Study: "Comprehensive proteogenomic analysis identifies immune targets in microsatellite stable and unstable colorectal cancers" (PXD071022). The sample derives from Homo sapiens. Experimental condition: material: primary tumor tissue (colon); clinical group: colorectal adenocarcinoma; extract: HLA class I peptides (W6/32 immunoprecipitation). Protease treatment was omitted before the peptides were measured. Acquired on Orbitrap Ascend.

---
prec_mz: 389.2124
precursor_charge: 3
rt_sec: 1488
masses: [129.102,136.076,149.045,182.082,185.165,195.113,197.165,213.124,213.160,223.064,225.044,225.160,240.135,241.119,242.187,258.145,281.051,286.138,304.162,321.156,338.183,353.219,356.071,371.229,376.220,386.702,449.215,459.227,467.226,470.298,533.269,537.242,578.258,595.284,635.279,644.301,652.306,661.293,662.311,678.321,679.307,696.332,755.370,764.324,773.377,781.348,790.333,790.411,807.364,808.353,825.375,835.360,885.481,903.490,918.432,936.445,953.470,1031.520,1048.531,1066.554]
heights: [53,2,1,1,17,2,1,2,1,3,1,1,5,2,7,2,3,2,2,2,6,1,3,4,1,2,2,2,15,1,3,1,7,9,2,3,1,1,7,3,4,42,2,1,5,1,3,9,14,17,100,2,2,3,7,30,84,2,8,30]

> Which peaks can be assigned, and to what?
825.375 [y_6]; 953.470 [y_7]; 696.332 [y_5]; 936.445 [y_7-NH3]; 1066.554 [y_8]; 808.353 [y_6-NH3]; 185.165 [a_2]; 467.226 [y_3]; 807.364 [y_6-H2O]; 595.284 [y_4]; 578.258 [y_4-NH3]; 242.187 [int(IK)]; 338.183 [y_2]; 240.135 [int(KE-H2O)]; 371.229 [int(IKE)]; 679.307 [y_5-NH3]; 678.321 [y_5-H2O]; 258.145 [int(KE)]; 136.076 [Imm-Y]; 449.215 [y_3-H2O]; 321.156 [y_2-NH3]; 213.160 [b_2]; 182.082 [y_1]; 353.219 [int(IKE-H2O)]; 470.298 [b_4]

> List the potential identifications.
1) VIKETQERY, probability 0.99

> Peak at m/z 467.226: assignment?
The annotation at m/z 467.226 is y_3, which stands for the last 3 residues (ERY), charge 1+.